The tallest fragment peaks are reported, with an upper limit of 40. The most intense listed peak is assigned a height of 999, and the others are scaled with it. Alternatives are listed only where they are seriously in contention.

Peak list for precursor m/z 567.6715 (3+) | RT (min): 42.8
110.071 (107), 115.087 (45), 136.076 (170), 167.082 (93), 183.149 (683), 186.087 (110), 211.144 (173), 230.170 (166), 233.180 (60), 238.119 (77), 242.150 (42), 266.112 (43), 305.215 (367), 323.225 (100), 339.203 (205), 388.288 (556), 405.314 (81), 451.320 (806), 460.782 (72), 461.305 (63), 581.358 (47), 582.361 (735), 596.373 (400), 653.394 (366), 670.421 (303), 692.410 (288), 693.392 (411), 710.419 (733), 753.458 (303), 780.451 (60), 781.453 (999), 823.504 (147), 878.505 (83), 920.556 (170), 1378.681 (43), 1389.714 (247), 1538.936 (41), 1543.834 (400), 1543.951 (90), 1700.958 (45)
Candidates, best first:
1) K[+304.2071]YGQPIQMK[+304.2071], very strong, 98%
PTMs: a TMTpro tag on K1 and a TMTpro tag on K9; Calculated mass: 1699.9940 Da; Mass error: -0.8 ppm; Cleavages seen: 7 of 8; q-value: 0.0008; Protein match: Heat shock 70 kDa protein 4L (Hspa4l, F7F2F3); Protein positions: 862-870; Neutral mass: 1699.993 Da
Fragment ions: {"451.320": "y1", "582.361": "y2", "710.419": "y3", "823.504": "y4", "920.556": "y5", "460.782": "y5^2+", "596.373": "b2", "653.394": "b3", "781.453": "b4", "878.505": "b5", "692.410": "y3-H2O", "693.392": "y3-NH3", "405.314": "a1", "753.458": "a4", "183.149": "int. PI-CO", "186.087": "int. GQ", "211.144": "int. PI", "242.150": "int. IQ", "339.203": "int. QPI", "136.076": "imm(Y)", "305.215": "tag ion"}

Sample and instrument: Taxonomy: Rattus norvegicus. Sample details: material: hippocampus; time: young adult (8 weeks old at start); tmt mix: ethanol gavage and water gavage rats; fraction: 10. Enzyme: trypsin. For these measurements the instrument was Q Exactive HF.